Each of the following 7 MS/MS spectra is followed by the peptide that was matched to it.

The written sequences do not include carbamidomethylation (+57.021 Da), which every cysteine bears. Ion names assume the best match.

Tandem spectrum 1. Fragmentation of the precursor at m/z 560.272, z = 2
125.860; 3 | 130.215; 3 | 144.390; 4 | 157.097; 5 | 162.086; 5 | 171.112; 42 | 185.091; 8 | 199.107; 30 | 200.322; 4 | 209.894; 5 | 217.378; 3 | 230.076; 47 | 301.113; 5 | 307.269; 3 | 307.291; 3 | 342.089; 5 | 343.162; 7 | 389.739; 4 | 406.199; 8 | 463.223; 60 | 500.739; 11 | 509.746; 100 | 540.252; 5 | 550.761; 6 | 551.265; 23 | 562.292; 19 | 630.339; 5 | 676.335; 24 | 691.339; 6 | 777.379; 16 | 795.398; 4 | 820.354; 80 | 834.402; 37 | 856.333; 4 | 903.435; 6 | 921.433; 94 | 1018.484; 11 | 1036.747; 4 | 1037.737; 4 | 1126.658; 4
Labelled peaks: 157.10: internal VG; 171.11: a2; 185.09: internal PS; 199.11: b2; 343.16: b4; 406.20: y4; 463.22: y5; 500.74: y11-H2O^2+; 509.75: y11^2+; 551.27: parent-H2O^2+; 562.29: y6; 676.34: y7; 777.38: y8; 834.40: y9; 921.43: y10; 1018.48: y11
Candidate peptides:
1. TPSGTNVGSSGR [almost certain]
Neutral mass: 1118.529 Da

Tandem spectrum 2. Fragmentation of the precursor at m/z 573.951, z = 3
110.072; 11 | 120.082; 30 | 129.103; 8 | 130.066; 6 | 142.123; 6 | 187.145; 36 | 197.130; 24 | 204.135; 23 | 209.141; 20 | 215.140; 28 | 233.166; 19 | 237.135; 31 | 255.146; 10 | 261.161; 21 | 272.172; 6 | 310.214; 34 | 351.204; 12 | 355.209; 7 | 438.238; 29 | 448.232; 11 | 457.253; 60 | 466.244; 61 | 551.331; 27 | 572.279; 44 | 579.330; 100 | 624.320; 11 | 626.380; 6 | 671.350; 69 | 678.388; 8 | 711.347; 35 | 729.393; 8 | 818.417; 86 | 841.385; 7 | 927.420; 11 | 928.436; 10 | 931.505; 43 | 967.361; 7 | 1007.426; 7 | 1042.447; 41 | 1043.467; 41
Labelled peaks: 110.07: immonium H; 120.08: immonium F; 129.10: y1-H2O; 204.14: y2; 209.14: a2; 237.14: b2; 351.20: y3; 438.24: y4; 448.23: b4-H2O; 466.24: b4; 551.33: a5; 579.33: b5; 624.32: y5; 678.39: b6; 711.35: y6; 927.42: y8; 1042.45: y9
Candidate peptides:
1. HVTQLVDSESWSFGK [almost certain]
Neutral mass: 1718.831 Da

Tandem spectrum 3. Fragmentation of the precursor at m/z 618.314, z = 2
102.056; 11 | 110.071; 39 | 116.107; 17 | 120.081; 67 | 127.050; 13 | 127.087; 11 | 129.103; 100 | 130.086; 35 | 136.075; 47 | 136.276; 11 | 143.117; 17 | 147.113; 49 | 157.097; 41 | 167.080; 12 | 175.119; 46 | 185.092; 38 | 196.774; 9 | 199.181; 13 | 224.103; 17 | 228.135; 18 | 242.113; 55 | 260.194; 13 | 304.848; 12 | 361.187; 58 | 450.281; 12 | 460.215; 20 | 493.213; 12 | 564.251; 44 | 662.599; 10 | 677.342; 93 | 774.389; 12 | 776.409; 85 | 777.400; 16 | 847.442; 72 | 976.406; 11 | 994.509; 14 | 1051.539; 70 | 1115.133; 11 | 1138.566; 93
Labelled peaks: 120.08: immonium F; 157.10: a2; 167.08: b2-H2O; 175.12: y1; 185.09: b2; 224.10: b3-H2O; 242.11: b3; 460.22: b5; 493.21: y4; 564.25: y5; 677.34: y6; 776.41: y7; 847.44: y8; 994.51: y9; 1051.54: y10; 1138.57: y11
Candidate peptides:
1. PSGFAVLASCAR [almost certain]
Neutral mass: 1234.613 Da

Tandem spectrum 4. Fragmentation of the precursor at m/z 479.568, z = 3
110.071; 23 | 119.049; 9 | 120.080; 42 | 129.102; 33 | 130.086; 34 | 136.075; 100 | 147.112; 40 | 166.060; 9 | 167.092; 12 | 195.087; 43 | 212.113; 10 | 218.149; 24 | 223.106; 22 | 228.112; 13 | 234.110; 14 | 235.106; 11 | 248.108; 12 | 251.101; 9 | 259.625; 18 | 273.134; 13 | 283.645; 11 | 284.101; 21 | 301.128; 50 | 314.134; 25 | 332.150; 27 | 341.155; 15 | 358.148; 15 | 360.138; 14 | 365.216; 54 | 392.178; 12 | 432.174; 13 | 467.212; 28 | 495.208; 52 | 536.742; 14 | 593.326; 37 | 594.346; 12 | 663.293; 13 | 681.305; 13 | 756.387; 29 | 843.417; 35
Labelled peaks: 110.07: immonium H; 120.08: immonium F; 129.10: y1-H2O; 130.09: y1-NH3; 136.08: immonium Y; 147.11: y1; 167.09: internal HG-CO; 195.09: internal HG; 218.15: y2; 223.11: internal SY-CO; 248.11: b4^2+; 251.10: internal SY; 273.13: a2; 301.13: b2; 332.15: b6-H2O^2+; 341.16: b6^2+; 358.15: b3; 365.22: y3; 392.18: internal YLD; 467.21: a4; 495.21: b4; 536.74: b9^2+; 593.33: y5; 663.29: b6-H2O; 681.31: b6; 756.39: y6; 843.42: y7
Candidate peptides:
1. YHGHVSYLDFAK [almost certain]
Neutral mass: 1435.682 Da

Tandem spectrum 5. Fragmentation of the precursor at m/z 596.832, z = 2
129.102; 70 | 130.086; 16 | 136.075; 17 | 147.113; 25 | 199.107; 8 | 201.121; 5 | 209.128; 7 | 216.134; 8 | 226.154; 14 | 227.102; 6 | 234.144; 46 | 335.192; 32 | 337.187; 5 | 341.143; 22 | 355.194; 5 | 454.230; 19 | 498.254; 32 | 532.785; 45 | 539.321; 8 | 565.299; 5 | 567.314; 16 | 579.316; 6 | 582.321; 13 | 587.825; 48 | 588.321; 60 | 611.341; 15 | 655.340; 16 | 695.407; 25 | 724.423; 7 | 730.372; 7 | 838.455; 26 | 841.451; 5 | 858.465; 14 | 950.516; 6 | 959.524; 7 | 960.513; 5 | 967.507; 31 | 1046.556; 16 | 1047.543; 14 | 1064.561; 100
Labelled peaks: 129.10: y1-H2O; 130.09: y1-NH3; 136.08: immonium Y; 147.11: y1; 199.11: internal PE-CO; 209.13: b2-NH3; 216.13: y2-H2O; 226.15: b2; 227.10: internal PE; 234.14: y2; 335.19: y3; 337.19: b3-H2O; 341.14: internal PEN; 355.19: b3; 454.23: internal PENL; 498.25: y4; 532.79: y9^2+; 565.30: b5-NH3; 567.31: internal PENLL; 582.32: b5; 587.83: parent-H2O^2+; 588.32: parent-NH3^2+; 611.34: y5; 695.41: b6; 724.42: y6; 730.37: internal PENLLY; 841.45: b7-NH3; 858.47: b7; 959.52: b8; 967.51: y8; 1046.56: b9; 1064.56: y9
Candidate peptides:
1. KPENLLYTSK [almost certain]
Neutral mass: 1191.649 Da

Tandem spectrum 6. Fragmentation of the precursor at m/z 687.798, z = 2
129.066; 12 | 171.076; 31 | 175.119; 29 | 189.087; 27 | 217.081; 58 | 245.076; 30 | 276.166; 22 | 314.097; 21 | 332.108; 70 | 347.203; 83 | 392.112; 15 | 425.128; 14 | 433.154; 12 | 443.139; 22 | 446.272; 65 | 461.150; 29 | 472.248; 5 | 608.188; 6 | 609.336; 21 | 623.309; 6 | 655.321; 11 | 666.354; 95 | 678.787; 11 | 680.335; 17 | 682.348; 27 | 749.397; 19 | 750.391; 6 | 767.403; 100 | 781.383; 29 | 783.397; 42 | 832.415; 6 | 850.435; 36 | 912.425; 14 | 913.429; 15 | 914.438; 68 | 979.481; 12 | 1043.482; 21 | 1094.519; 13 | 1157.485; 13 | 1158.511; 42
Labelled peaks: 175.12: y1; 189.09: a2; 217.08: b2; 245.08: internal DE; 276.17: y2; 314.10: b3-H2O; 332.11: b3; 347.20: y3; 392.11: internal DEM(ox); 433.15: a4; 443.14: b4-H2O; 446.27: y4; 461.15: b4; 608.19: b5; 609.34: y5; 666.35: y6; 678.79: parent-H2O^2+; 749.40: y7-H2O; 767.40: y7; 850.44: y8-CH4SO; 914.44: y8; 979.48: y9-CH4SO; 1043.48: y9; 1158.51: y10
Candidate peptides:
1. TDDEM(ox)TGYVATR [almost certain]
Neutral mass: 1373.581 Da

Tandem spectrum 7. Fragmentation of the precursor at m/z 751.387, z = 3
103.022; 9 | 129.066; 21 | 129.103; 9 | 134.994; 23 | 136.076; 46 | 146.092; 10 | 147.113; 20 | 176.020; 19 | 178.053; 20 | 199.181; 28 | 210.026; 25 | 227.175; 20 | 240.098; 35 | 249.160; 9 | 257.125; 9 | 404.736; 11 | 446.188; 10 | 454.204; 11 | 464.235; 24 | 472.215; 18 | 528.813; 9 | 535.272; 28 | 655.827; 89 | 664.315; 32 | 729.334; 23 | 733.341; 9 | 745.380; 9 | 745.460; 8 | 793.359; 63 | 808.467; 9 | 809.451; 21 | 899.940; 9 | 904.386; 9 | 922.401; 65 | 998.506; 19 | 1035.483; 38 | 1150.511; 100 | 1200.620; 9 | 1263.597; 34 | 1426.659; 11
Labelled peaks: 129.10: y1-H2O; 136.08: immonium Y; 147.11: y1; 199.18: internal LL-CO; 227.18: internal LL; 464.24: y4; 535.27: y5; 664.32: y6; 745.38: parent-H2O^3+; 793.36: y7; 904.39: y8-H2O; 922.40: y8; 1035.48: y9; 1150.51: y10; 1263.60: y11; 1426.66: y12
Candidate peptides:
1. DIN(deam)KLLKYLDLEEEADTTK [highly likely]
2. DINKLLKYLDLEEEADTTK picked at isotope +1 [less likely]
Deamidation and a 13C precursor both add about 1 Da.
Neutral mass: 2251.139 Da

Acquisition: Derived from Homo sapiens. Fragmentation technique: HCD.